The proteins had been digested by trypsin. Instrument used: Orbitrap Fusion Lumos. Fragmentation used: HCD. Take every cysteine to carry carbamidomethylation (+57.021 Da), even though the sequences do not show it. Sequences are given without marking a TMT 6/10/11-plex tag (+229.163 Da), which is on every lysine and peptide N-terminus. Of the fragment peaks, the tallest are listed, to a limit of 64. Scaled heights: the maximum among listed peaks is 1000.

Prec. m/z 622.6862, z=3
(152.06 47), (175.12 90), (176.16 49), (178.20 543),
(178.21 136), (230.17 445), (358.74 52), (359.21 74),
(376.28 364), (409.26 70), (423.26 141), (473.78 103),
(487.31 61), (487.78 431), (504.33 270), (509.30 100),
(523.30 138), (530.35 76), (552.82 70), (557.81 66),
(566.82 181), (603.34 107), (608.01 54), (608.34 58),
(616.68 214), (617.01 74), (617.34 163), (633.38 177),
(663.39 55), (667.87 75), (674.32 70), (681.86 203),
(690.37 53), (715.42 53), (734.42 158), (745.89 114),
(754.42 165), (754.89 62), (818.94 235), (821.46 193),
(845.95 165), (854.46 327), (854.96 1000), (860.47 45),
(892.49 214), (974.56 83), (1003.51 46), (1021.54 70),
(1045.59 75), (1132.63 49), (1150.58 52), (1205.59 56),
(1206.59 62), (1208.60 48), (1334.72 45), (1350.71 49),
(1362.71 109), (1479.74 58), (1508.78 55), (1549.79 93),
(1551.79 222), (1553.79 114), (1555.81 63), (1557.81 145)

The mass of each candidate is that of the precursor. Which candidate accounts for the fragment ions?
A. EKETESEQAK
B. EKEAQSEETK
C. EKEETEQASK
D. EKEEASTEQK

Choose D, EKEEASTEQK. Matched b and y ions per candidate: 9 for A, 8 for B, 11 for C and 22 for D.

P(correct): 99%
Peak annotations: 230.17 -> whole tag, 358.74 -> b2^2, 359.21 -> b1, 376.28 -> y1, 423.26 -> b3^2, 487.31 -> y2-17, 487.78 -> b4^2, 504.33 -> y2, 523.30 -> b5^2, 557.81 -> b6-18^2, 566.82 -> b6^2, 608.34 -> b7-18^2, 616.68 -> precursor-18^3, 617.01 -> precursor-17^3, 617.34 -> b7^2, 633.38 -> y3, 681.86 -> b8^2, 734.42 -> y4, 745.89 -> b9^2, 754.42 -> y9^2, 821.46 -> y5, 892.49 -> y6, 974.56 -> b4, 1021.54 -> y7, 1045.59 -> b5, 1132.63 -> b6, 1150.58 -> y8, 1334.72 -> a8, 1362.71 -> b8